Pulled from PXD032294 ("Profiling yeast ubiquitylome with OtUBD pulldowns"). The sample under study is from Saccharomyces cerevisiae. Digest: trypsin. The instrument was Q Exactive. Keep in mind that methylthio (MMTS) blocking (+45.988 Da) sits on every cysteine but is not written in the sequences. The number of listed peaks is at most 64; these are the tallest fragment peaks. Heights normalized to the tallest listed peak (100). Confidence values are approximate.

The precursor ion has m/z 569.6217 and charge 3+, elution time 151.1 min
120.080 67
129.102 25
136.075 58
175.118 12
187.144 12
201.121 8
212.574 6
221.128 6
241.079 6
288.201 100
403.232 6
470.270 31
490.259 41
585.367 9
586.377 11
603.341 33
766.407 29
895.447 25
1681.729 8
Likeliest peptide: FKFNFQEYLSDIR [confident]
Mods: none
Theoretical neutral mass: 1705.8464 Da
Mass error: -1.8 ppm
Matched intensity: 77%
Cleavages seen: 7 of 12
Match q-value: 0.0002
Measured neutral mass: 1705.843 Da
Order not fixed by the main ion series: F1-Q6
Annotation: 120.08 (imm F), 136.08 (imm Y), 175.12 (y1), 201.12 (int LS), 288.20 (y2), 403.23 (y3), 490.26 (y4), 603.34 (y5), 766.41 (y6), 895.45 (y7)